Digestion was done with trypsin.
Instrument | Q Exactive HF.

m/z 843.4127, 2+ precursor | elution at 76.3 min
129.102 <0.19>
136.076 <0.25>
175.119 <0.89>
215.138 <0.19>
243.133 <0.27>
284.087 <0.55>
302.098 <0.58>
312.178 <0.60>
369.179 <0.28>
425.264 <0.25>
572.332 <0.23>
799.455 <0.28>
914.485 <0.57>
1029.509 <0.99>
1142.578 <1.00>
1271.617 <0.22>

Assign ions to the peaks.
175.12 = y1 +R, 312.18 = y2 +H, 425.26 = y3 +L, 572.33 = y4 +F, 799.46 = y6 +NL, 914.49 = y7 +D, 1029.51 = y8 +D, 302.10 = b3 +EGD, 284.09 = b3-H2O, 215.14 = int(LE-CO), 243.13 = int(LE)

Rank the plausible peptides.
{"EGDLELDDNLFLHR": "near certain"}